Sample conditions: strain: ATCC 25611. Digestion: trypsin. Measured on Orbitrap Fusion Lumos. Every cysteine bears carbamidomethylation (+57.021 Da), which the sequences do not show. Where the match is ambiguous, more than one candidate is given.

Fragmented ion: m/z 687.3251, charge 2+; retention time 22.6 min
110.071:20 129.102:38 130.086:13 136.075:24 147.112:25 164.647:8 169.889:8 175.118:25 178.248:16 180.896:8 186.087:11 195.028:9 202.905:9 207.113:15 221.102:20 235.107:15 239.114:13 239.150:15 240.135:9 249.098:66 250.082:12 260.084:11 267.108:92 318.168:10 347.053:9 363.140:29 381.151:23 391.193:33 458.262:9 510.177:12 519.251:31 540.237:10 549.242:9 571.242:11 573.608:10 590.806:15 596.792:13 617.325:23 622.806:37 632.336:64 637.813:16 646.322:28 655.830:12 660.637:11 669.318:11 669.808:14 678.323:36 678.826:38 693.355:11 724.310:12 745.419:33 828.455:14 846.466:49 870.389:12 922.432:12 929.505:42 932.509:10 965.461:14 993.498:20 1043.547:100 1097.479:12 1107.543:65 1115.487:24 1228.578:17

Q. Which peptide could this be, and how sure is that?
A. EHNM(+15.99)TILQSER (confident, 99%)

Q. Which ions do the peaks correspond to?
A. y9-CH4SO (1043.547) | b2 (267.108) | b2-H2O (249.098) | y9 (1107.543) | y5 (632.336) | y7 (846.466) | y8-CH4SO (929.505) | precursor-H2O++ M+1 (678.826) | y10++ (622.806) | precursor-H2O++ (678.323) | y6 (745.419) | y3 (391.193) | y4 (519.251) | b3-H2O (363.140) | y1 (175.118) | b3 (381.151) | y8 (993.498) | immonium H (110.071) | y10-CH4SO++ (590.806) | y7-H2O (828.455) | a2 (239.114) | b4-H2O (510.177) | b6-H2O (724.310)

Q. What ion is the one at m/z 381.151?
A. The peak at m/z 381.151 is b3: the first 3 residues (EHN), charge 1+.

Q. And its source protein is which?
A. chorismate mutase (CTM62_08705, A0A2D3L892), residues 302 to 312 (shared; other genes: 12).

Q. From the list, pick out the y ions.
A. y1, y3, y4, y5, y6, y7, y8, y9 and y10.

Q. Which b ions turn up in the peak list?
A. b2 and b3.